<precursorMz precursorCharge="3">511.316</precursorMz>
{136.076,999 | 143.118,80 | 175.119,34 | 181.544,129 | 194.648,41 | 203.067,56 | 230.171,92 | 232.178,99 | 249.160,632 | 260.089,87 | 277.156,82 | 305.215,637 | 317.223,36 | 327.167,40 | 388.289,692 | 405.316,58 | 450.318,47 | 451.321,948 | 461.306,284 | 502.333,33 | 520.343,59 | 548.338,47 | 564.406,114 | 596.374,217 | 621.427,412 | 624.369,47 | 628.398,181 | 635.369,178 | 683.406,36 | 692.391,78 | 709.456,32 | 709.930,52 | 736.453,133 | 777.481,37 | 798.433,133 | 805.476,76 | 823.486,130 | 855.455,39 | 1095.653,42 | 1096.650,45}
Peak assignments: 136.076 imm(Y), 203.067 int SD, 249.160 a2, 260.089 int SDG, 277.156 b2, 305.215 tag ion, 451.321 y1, 502.333 int K(tmtpro)S-H2O, 520.343 int K(tmtpro)S, 564.406 y2, 596.374 int YK(tmtpro), 621.427 y3, 628.398 y6^2, 635.369 int K(tmtpro)SD, 683.406 int YK(tmtpro)S, 692.391 int K(tmtpro)SDG, 709.456 b3, 709.930 y7^2, 736.453 y4, 798.433 int YK(tmtpro)SD, 805.476 y5-H2O, 823.486 y5
Proposed peptide: IYK(tmtpro)SDGIK(tmtpro) (confidence 99%)
Mods: a TMTpro tag on K3 and a TMTpro tag on K8 | Molecular formula: C58[13C]14H120N12[15N]4O19 | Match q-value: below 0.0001 | Protein: ADP/ATP translocase 2 (Slc25a5, P51881) | Location: 164-171 | Observed mass: 1530.926 Da

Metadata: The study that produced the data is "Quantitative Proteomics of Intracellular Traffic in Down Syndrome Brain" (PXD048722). The specimen is from Mus musculus. The sample: strain: Ts65Dn x B6C3F1 offspring; material: cerebral cortex synaptic fraction; extract: Triton-insoluble synaptic fraction. Digest: trypsin. Recorded on Orbitrap Fusion.